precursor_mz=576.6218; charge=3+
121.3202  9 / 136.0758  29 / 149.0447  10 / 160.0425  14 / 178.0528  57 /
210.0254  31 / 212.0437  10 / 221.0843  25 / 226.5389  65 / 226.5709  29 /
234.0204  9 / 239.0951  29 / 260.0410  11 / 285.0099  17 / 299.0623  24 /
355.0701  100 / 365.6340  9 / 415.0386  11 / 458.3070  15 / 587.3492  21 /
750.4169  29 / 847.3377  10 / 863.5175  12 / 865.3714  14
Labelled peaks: y4 (458.3070), y5 (587.3492), y6 (750.4169), b8 (865.3714), b8-H2O (847.3377), Y immonium (136.0758)
Sequence: YHPHGDASIYEALVR - probable, 90%
Explained intensity: 20% | Cleavages seen: 4 of 14 | Precursor neutral mass: 1726.844 Da

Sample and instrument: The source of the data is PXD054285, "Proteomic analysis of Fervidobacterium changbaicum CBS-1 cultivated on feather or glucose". Source species: Fervidobacterium changbaicum. Recorded for this sample: strain: CBS-1; genome: CP026721. Enzymatic digestion was performed using trypsin. What were the spectra measured on? Orbitrap Exploris 480.